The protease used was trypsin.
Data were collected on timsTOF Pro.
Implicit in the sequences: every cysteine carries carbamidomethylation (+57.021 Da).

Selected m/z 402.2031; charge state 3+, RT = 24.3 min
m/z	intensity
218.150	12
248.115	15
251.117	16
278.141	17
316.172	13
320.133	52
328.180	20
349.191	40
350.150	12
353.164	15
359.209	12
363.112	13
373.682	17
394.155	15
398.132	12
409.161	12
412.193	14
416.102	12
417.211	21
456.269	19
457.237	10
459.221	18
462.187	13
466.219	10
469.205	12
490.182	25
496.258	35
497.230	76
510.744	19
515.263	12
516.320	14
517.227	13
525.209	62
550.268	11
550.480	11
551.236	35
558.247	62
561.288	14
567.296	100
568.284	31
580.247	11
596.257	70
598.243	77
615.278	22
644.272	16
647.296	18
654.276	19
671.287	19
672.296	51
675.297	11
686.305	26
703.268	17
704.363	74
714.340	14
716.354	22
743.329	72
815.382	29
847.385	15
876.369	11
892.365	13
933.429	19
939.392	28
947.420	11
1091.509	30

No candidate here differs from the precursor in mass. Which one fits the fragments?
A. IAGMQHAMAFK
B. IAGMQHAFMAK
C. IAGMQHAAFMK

Result: B, IAGMQHAFMAK. For the b and y ions, the match counts are 5 for A, 7 for B and 5 for C.

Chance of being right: 0.99
Marked peaks:
m/z 218.15: y2
m/z 349.19: y3
m/z 496.26: y4
m/z 510.74: y9++
m/z 550.27: y5-NH3
m/z 567.30: y5
m/z 704.36: y6
m/z 815.38: y7-NH3
m/z 1091.51: y10